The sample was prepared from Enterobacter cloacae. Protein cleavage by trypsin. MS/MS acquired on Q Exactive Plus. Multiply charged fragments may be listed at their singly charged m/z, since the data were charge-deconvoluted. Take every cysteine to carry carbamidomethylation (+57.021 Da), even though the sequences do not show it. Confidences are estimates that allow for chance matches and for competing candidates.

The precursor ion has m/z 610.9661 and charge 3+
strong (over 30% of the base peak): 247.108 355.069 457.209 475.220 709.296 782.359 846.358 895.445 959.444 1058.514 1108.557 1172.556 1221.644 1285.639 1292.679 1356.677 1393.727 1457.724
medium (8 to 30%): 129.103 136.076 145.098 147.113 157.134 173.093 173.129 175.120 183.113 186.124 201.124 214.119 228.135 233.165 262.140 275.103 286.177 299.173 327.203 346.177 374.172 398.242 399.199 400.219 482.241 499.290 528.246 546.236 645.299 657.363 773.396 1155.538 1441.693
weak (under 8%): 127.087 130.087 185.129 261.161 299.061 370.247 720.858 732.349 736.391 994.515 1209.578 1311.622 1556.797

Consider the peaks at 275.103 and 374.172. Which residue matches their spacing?
The residue mass of valine (V) is 99.068, which matches the gap of 99.069.

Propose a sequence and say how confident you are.
[-17.0265]-QYVTALNVIHYM[+15.9949]HDK (prob. 0.99)

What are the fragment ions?
y1: 147.113
y2: 262.140
y3: 399.199
y5: 709.296
y6: 846.358
y7: 959.444
y8: 1058.514
y9: 1172.556
y11: 1356.677
y12: 1457.724
y13: 1556.797
b2: 275.103
b3: 374.172
b4: 475.220
y1-H2O: 129.103
y1-NH3: 130.087
y4-CH4SO: 482.241
y5-CH4SO: 645.299
y6-CH4SO: 782.359
y7-CH4SO: 895.445
y8-CH4SO: 994.515
y9-CH4SO: 1108.557
y10-CH4SO: 1221.644
y11-CH4SO: 1292.679
y12-CH4SO: 1393.727
y12-NH3 2+: 720.858
b4-H2O: 457.209
b5-H2O: 528.246
a2: 247.108
a3: 346.177
internal TA-CO: 145.098
internal AL-CO: 157.134
internal TA: 173.093
internal VT-CO: 173.129
internal VT-H2O: 183.113
internal AL: 185.129
internal NV-CO: 186.124
internal VT: 201.124
internal NV: 214.119
internal LN: 228.135
internal TAL: 286.177
internal ALN: 299.173
internal LNV: 327.203
internal ALNV: 398.242
internal TALN: 400.219
Imm-Y: 136.076

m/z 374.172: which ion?
The identity of the m/z 374.172 peak is b3: the first 3 residues (QYV), charge 1+.